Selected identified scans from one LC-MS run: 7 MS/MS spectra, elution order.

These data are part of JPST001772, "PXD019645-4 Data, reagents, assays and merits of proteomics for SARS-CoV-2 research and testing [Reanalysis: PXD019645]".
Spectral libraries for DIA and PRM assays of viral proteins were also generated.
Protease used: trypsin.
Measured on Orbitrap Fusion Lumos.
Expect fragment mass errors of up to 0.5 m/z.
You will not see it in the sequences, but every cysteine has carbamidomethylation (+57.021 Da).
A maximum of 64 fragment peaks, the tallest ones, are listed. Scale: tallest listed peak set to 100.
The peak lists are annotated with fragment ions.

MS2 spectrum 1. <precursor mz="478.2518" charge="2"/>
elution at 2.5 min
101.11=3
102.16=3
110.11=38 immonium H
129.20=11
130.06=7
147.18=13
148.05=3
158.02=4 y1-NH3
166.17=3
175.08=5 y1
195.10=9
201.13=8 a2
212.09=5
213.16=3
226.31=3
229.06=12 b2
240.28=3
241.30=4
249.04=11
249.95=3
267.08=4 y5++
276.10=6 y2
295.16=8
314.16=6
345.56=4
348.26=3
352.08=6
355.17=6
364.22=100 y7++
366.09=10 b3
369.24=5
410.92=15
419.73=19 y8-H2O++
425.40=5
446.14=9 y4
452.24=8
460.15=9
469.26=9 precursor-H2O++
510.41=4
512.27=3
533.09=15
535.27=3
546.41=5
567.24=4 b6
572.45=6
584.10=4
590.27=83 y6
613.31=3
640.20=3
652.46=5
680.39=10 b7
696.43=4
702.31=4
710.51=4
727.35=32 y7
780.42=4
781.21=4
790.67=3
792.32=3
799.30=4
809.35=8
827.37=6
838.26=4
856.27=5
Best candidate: VEHGSGLTR
Probability correct: 99%
Calculated monoisotopic mass: 954.4883 Da
Precursor mass error: +0.8 ppm
Cleavages seen: 7 of 8
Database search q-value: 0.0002
Residues whose order the peaks leave open: V1-E2

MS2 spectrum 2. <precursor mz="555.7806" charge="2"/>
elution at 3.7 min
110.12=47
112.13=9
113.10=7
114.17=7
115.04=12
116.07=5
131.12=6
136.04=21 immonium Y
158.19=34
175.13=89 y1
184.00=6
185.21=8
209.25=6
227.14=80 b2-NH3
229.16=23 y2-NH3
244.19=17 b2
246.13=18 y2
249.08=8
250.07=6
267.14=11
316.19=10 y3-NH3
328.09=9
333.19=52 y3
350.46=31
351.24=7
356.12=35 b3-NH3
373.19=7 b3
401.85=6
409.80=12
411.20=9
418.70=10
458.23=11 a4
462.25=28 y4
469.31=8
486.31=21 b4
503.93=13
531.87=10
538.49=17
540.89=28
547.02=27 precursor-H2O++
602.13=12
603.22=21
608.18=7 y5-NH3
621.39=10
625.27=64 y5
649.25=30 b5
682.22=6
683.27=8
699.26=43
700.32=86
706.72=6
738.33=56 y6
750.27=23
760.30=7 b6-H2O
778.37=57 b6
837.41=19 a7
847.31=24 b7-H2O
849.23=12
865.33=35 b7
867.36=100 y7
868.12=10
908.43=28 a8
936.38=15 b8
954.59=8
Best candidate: SRELYESAR
Probability correct: 99%
Calculated monoisotopic mass: 1109.5465 Da
Precursor mass error: +0.1 ppm
Cleavages seen: 7 of 8
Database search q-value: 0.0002
Residues whose order the peaks leave open: S1-R2

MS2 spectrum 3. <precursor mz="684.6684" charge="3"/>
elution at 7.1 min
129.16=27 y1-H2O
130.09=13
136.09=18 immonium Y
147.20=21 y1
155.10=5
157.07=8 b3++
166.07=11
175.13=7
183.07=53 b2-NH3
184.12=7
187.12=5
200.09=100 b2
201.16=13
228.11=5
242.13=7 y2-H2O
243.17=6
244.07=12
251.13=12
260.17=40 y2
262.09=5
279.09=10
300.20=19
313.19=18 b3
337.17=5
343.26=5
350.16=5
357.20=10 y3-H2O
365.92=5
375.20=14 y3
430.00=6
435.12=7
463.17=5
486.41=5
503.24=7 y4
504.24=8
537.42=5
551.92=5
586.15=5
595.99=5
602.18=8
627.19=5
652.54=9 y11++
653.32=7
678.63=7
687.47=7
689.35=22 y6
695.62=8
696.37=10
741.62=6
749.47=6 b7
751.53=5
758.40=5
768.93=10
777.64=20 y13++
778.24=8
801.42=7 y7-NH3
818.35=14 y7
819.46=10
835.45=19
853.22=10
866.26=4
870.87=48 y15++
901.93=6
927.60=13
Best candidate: AQLADYSDQNKESVQDLK
Probability correct: 99%
Calculated monoisotopic mass: 2050.9807 Da
Precursor mass error: +1.3 ppm
Cleavages seen: 10 of 17
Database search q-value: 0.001
Residues whose order the peaks leave open: A1-Q2, A4-D5, Y6-S7, D8-K11, S13-V14

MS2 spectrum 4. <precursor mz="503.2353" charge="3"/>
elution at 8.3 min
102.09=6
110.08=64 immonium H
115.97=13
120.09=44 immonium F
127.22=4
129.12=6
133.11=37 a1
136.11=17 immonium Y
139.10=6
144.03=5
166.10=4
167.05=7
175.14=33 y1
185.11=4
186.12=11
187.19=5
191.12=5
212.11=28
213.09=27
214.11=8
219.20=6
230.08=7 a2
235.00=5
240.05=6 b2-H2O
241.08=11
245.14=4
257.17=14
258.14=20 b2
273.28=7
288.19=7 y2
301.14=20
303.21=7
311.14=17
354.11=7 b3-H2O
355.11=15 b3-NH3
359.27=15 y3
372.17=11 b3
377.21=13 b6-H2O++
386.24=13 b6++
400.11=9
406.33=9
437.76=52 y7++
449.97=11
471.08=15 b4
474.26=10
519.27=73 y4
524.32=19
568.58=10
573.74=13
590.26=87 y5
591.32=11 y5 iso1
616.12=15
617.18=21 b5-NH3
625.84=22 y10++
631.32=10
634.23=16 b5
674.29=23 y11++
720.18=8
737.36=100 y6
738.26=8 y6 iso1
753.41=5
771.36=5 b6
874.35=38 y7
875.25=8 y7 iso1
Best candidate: CPNVYHFACAIR
Probability correct: 99%
Calculated monoisotopic mass: 1506.6860 Da
Precursor mass error: -1.3 ppm
Cleavages seen: 11 of 11
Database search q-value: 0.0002
Residues whose order the peaks leave open: none

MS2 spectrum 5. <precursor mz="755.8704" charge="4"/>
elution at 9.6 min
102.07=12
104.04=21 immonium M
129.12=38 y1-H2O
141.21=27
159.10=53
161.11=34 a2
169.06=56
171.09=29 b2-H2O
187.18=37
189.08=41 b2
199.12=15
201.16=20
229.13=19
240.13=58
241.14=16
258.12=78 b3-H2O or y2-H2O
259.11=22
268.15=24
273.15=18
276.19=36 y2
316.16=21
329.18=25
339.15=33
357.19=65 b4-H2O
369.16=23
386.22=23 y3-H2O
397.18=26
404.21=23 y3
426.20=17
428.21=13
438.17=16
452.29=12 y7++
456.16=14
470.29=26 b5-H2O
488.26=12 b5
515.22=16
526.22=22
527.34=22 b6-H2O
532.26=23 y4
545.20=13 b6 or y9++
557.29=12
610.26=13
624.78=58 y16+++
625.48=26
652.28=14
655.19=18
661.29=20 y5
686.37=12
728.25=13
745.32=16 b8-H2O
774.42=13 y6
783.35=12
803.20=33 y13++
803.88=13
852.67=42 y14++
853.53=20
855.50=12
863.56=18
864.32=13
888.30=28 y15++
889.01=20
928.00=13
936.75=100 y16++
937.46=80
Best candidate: TSSVLGMSVESAPAVEEEKGEELEQKEK
Probability correct: 90%
Calculated monoisotopic mass: 3019.4543 Da
Precursor mass error: -0.6 ppm
Cleavages seen: 12 of 27
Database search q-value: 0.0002
Residues whose order the peaks leave open: T1-S2, S3-L5, G6-A12, E16-E21, E27-K28

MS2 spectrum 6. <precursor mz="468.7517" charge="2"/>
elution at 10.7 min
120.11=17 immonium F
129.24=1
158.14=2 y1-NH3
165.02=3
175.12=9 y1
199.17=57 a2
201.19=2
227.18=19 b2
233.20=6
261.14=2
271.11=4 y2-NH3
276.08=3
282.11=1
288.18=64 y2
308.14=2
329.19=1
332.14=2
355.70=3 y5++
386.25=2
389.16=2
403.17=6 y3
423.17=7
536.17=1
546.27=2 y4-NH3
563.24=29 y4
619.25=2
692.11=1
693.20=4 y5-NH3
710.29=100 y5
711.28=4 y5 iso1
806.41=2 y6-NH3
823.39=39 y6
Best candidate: ILFCDLR
Probability correct: 99%
Calculated monoisotopic mass: 935.4899 Da
Precursor mass error: -1.1 ppm
Cleavages seen: 6 of 6
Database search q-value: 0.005
Residues whose order the peaks leave open: none

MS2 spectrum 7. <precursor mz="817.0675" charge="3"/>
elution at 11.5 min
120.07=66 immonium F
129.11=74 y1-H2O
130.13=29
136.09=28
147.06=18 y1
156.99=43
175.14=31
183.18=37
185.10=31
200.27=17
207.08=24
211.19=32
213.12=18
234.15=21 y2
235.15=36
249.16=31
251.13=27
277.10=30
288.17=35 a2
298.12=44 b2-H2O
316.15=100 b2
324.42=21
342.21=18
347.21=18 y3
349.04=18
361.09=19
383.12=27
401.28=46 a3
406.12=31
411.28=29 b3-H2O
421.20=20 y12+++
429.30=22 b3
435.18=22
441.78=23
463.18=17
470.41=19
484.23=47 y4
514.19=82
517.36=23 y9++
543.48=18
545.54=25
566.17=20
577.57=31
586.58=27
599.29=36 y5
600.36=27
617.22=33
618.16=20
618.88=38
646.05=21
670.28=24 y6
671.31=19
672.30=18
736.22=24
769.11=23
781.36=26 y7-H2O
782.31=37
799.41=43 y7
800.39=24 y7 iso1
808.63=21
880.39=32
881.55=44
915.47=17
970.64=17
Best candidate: EWIKPIMFSGGIGSM(ox)EADHISK
Probability correct: 90%
Alternatives: EWIKPIM(ox)FSGGIGSMEADHISK, probability 5%
Calculated monoisotopic mass: 2448.1818 Da
Precursor mass error: -0.4 ppm
Cleavages seen: 11 of 21
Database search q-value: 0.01
Residues whose order the peaks leave open: E1-W2, K4-G10, G11-G13, S14-M15